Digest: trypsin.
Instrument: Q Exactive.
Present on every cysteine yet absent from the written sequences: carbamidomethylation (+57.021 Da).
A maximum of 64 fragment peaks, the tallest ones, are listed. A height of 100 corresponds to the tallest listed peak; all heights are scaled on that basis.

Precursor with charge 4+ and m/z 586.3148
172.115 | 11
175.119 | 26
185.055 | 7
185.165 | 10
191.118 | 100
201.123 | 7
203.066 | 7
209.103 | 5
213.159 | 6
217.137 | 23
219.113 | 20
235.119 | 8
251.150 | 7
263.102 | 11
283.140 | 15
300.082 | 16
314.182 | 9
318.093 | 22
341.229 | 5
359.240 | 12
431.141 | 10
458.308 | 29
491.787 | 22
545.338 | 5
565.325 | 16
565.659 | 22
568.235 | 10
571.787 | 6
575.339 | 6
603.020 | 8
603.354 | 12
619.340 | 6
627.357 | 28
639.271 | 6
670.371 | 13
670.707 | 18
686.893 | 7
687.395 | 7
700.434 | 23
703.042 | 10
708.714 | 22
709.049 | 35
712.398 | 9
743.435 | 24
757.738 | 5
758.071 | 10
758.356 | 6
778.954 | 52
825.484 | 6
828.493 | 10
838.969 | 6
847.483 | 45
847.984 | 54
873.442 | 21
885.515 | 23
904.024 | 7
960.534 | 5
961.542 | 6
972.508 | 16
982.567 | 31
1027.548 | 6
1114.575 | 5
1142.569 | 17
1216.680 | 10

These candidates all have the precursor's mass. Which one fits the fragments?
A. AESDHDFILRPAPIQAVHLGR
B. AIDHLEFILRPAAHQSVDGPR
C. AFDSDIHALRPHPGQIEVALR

C - AFDSDIHALRPHPGQIEVALR. b and y ions that find a matching peak: 2 for A, 3 for B and 21 for C.

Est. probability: 0.99
Fragment assignments: 175.119 -> y1, 185.055 -> int DS-H2O, 191.118 -> a2, 203.066 -> int DS, 209.103 -> int HA, 219.113 -> b2, 235.119 -> int PH, 251.150 -> int IH, 263.102 -> int FD, 283.140 -> int PGQ, 300.082 -> int DSD-H2O, 318.093 -> int DSD, 341.229 -> y3-H2O, 359.240 -> y3, 458.308 -> y4, 491.787 -> y9²⁺, 565.325 -> y15³⁺, 565.659 -> y15³⁺+i, 603.020 -> y16³⁺, 603.354 -> y16³⁺+i, 670.371 -> y18³⁺, 670.707 -> y18³⁺+i, 686.893 -> y12²⁺, 687.395 -> y12²⁺+i, 700.434 -> y6, 708.714 -> y19³⁺, 709.049 -> y19³⁺+i, 743.435 -> y13²⁺, 757.738 -> y20³⁺, 758.071 -> y20³⁺+i, 778.954 -> y14²⁺, 828.493 -> y7, 838.969 -> y15-NH3²⁺, 847.483 -> y15²⁺, 847.984 -> y15²⁺+i, 885.515 -> y8, 904.024 -> y16²⁺, 961.542 -> y17²⁺, 982.567 -> y9, 1216.680 -> y11